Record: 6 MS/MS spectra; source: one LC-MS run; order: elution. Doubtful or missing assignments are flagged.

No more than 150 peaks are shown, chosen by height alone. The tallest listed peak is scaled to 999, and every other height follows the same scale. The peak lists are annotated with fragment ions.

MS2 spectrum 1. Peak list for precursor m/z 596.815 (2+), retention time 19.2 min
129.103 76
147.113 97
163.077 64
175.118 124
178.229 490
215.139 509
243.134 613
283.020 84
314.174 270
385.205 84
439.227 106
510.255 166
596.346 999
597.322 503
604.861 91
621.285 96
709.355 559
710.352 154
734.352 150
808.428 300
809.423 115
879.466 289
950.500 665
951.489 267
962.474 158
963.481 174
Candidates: no reliable match

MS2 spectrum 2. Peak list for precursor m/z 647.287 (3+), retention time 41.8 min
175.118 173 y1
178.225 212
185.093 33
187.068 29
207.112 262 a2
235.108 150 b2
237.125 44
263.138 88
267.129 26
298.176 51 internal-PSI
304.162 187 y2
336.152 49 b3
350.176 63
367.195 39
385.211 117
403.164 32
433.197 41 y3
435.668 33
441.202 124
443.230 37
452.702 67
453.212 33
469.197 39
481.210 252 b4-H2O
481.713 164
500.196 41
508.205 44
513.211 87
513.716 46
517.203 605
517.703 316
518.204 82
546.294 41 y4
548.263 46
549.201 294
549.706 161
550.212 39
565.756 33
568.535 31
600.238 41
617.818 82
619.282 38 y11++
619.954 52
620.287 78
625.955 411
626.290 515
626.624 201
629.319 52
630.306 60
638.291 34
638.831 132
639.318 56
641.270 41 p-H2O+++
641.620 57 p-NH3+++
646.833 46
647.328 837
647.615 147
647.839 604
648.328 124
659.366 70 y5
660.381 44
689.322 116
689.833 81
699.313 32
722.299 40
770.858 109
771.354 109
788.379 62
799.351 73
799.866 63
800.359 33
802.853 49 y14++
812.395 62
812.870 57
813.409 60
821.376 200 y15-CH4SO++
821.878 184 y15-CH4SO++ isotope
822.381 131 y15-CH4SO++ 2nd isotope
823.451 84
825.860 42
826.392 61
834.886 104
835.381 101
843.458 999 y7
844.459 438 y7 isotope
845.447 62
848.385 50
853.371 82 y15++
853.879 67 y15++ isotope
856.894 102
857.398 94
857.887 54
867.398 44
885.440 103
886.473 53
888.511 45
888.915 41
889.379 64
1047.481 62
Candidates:
1. YATYGM(+15.99)LAGDPSILEER + a calcium ion in place of two protons (+37.947 Da) (site open) - high

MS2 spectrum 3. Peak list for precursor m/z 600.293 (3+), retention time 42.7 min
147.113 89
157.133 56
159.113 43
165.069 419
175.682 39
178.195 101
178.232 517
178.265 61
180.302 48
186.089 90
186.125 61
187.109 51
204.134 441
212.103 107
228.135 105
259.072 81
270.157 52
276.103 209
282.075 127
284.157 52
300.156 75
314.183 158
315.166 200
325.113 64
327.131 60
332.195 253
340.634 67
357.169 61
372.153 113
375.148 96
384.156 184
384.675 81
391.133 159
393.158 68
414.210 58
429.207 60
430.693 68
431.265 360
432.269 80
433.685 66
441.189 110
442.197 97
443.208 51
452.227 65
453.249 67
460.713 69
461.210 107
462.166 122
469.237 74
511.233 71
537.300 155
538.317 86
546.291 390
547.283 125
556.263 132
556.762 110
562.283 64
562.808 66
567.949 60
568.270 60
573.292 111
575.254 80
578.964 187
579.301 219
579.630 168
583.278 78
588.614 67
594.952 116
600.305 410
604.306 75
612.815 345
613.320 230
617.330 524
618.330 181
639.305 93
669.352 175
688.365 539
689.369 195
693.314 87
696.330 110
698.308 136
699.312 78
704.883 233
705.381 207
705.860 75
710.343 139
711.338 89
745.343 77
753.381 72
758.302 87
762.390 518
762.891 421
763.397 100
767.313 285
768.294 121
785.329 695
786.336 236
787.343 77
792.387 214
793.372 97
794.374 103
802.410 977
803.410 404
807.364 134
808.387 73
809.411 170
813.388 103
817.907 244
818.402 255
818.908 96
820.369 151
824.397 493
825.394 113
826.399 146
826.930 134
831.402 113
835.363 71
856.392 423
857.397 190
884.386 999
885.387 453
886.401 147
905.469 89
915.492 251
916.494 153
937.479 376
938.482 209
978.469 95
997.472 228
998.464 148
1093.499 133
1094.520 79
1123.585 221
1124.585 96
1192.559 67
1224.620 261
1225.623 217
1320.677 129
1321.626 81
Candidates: no reliable match

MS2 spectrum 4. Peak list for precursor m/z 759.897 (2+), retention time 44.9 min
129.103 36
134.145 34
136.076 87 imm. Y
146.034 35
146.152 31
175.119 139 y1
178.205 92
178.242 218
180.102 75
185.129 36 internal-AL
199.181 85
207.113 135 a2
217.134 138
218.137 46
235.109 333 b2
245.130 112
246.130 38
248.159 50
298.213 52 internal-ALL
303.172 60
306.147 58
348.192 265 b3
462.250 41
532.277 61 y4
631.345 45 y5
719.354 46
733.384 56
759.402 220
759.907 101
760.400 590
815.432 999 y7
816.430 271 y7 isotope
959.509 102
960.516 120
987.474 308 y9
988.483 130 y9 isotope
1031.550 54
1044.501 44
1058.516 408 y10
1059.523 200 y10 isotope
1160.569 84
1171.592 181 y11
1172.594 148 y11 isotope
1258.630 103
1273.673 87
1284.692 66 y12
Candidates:
1. YALLAGDPSVLEDR - very high

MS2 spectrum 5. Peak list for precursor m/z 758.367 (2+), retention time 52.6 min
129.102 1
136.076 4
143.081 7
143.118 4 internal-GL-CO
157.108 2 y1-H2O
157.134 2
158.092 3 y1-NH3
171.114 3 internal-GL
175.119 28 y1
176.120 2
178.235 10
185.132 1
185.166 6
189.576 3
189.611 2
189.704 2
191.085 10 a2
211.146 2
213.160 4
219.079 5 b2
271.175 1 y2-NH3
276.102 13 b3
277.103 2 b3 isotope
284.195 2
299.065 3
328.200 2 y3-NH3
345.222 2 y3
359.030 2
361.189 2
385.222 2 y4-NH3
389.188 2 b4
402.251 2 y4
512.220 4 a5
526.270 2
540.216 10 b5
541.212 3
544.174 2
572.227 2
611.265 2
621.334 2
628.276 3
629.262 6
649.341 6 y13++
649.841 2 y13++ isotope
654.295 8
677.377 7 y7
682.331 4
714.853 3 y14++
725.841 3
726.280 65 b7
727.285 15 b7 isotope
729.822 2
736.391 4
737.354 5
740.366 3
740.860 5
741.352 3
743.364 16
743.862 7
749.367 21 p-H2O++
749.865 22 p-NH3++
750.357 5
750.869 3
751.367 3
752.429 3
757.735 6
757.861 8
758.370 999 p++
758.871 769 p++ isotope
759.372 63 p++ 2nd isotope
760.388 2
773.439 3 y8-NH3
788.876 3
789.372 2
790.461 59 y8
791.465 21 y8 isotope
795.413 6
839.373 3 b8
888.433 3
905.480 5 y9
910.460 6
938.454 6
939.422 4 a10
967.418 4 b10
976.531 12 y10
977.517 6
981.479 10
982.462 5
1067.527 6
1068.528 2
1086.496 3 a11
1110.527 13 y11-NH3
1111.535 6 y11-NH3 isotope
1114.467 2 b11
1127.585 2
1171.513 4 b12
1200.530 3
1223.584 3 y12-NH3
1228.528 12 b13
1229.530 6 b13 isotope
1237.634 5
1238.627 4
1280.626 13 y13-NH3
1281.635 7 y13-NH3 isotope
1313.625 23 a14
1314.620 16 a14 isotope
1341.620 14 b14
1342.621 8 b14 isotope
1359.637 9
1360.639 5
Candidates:
1. SMGLEADLGAFGGIR with a sodium ion in place of a proton (+21.982 Da) (unlocalised) - high

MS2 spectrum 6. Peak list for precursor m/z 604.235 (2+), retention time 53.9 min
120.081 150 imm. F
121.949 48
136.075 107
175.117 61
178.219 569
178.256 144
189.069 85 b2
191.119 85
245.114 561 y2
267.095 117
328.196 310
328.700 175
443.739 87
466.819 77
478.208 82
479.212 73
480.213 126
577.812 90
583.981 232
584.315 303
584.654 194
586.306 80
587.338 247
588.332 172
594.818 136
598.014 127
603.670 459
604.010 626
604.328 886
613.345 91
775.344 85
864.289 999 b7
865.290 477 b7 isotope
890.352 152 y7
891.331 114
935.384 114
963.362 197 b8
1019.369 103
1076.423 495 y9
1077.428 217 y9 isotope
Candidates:
1. MGEDFFDVPE + a sodium ion in place of a proton (+21.982 Da) (site open) - high

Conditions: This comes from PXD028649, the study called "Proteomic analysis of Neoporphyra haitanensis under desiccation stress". Species sampled: Pyropia haitanensis. Recorded for this sample: material: thalli; treatment: desiccation to 5% relative water content. Proteolysis: trypsin. Setup: Orbitrap Fusion Lumos, HCD.